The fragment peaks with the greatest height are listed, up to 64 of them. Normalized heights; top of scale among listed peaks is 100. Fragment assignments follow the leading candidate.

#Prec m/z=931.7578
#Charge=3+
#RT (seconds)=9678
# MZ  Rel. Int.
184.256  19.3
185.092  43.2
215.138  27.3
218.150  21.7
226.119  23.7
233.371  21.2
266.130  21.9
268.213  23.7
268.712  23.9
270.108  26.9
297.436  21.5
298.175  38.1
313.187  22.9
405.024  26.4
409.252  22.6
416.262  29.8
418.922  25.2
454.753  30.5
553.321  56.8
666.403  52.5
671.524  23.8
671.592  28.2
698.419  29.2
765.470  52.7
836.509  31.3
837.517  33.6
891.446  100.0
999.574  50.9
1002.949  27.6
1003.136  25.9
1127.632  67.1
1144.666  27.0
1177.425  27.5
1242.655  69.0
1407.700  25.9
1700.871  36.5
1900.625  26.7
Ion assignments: 270.11 -> internal PDG, 416.26 -> y4, 553.32 -> y5, 666.40 -> y6, 765.47 -> y7, 836.51 -> y8, 837.52 -> y8 M+1, 999.57 -> y9, 1127.63 -> y11, 1177.43 -> b10, 1242.66 -> y12
Assignment: WDSDM(ox)APDGWSSSIDGAYAVIHLAGR
Match confidence: 0.60
Other candidates: W(ox)DSDMAPDGWSSSIDGAYAVIHLAGR (prob. 0.15); WDSDMAPDGW(ox)SSSIDGAYAVIHLAGR (prob. 0.15)
Localization is not certain.
Protein match: TIGR01777 family protein (CT0131, Q8KG37)
Neutral mass: 2792.252 Da

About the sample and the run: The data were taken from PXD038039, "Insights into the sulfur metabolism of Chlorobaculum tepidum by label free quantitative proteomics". Taxonomy: Chlorobaculum tepidum TLS. Sample details: material: whole cell lysate; time: 40 hours post incubation. Proteolysis was carried out with trypsin. Precursor fragmentation: HCD.